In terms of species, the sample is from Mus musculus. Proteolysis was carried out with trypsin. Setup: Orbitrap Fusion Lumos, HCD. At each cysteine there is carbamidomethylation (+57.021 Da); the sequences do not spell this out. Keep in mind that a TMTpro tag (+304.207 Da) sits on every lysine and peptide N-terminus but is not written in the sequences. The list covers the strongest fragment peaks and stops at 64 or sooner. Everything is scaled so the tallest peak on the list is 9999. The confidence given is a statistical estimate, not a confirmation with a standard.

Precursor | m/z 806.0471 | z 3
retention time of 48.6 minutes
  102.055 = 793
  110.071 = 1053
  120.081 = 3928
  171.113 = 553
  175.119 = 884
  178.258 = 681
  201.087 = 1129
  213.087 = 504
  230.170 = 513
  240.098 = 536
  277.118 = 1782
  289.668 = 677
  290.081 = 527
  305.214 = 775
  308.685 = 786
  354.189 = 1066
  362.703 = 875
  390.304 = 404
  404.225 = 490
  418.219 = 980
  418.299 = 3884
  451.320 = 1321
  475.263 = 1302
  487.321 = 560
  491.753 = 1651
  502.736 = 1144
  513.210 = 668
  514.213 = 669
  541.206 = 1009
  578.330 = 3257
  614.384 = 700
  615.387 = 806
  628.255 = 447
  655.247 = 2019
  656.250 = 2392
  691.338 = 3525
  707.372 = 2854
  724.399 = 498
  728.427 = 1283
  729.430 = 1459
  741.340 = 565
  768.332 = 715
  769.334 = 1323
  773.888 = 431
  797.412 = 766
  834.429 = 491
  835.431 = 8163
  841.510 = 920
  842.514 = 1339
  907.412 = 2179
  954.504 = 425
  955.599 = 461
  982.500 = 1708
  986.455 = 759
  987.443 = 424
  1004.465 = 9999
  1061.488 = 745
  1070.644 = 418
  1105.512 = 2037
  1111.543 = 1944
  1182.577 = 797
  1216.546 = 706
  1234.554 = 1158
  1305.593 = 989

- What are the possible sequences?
  ICEQFEAETPTDSEATQR
Confidence: near certain, 99%

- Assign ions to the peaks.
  [(1004.465, "y9"), (835.431, "b4"), (120.081, "F immonium"), (418.299, "b1"), (691.338, "y6"), (578.330, "b2"), (707.372, "b3"), (907.412, "y8"), (1105.512, "y10"), (1111.543, "b6"), (277.118, "internal-FE"), (982.500, "b5"), (475.263, "y4"), (1234.554, "y11"), (502.736, "y9^2"), (201.087, "internal-EA"), (1305.593, "y12"), (175.119, "y1"), (1182.577, "b7"), (102.055, "E immonium"), (305.214, "tag ion"), (986.455, "y9-H2O"), (1216.546, "y11-H2O"), (290.081, "internal-CE"), (404.225, "y3"), (954.504, "a5"), (987.443, "y9-NH3"), (390.304, "a1")]

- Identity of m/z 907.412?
  You are looking at y8 at m/z 907.412, which corresponds to the last 8 residues (TDSEATQR), charge 1+.